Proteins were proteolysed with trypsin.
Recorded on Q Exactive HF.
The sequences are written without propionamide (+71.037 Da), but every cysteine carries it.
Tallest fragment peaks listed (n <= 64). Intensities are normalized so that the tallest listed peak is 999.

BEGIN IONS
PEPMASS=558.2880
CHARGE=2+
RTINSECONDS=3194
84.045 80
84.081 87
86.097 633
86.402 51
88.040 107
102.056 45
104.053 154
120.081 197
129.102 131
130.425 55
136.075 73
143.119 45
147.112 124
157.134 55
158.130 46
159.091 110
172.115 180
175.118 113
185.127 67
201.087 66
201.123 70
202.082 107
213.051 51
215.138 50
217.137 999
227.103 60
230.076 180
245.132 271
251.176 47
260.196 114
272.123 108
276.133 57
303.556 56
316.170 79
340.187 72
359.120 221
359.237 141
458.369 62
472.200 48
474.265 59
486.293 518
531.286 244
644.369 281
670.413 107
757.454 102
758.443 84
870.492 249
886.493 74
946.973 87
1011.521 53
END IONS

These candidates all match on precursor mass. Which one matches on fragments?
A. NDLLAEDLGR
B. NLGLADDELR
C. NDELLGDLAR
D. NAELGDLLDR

Answer: C (NDELLGDLAR). Matched b and y ions stand at 3 for A, 1 for B, 10 for C and 2 for D.

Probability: 0.99
Fragment ions:
immonium L/I: 86.097
y6: 644.369
y5: 531.286
b3: 359.120
b2: 230.076
y3: 359.237
y1: 175.118
a2: 202.082
immonium D: 88.040
y7: 757.454
immonium E-H2O: 84.045
y8: 886.493
y4: 474.265
b2-NH3: 213.051
b4: 472.200
immonium E: 102.056
Further peaks fit a co-eluting peptide: MIAEAIPELK, charge 2, m/z 557.81; its peaks: y1 147.112, b2 245.132, y2 260.196, b3 316.170, y4 486.293, y6 670.413, y8 870.492